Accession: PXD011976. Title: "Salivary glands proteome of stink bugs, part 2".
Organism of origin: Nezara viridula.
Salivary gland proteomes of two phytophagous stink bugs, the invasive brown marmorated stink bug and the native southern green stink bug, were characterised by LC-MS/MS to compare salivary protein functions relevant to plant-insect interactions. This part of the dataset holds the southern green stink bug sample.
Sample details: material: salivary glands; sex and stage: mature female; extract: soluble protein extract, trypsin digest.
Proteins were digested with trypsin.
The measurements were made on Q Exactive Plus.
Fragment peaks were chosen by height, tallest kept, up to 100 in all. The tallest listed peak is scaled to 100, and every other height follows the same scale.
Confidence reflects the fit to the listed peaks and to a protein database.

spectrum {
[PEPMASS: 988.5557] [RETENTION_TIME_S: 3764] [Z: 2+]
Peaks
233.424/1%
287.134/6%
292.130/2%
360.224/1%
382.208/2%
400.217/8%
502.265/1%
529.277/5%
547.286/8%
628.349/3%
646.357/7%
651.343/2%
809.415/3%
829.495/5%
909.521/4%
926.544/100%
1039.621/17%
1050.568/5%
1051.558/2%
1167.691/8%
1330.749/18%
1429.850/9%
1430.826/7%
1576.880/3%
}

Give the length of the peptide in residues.
The peptide is 17 residues long.

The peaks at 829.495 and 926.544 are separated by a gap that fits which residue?
Measured gap 97.049 versus residue mass 97.053: a match to proline (P).

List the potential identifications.
SAQLFVYQLPPPISIFR [high, 99%]

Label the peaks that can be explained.
b3 287.134, YQ internal 292.130, b4-H2O 382.208, b4 400.217, YQLP internal 502.265, b5-H2O 529.277, b5 547.286, b6-H2O 628.349, b6 646.357, b7 809.415, y7 829.495, y15++ 909.521, y8 926.544, y9 1039.621, b9 1050.568, y10 1167.691, y11 1330.749, y13 1576.880

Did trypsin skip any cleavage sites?
The peptide contains none.

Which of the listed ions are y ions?
y7, y8, y9, y10, y11, y13 and y15.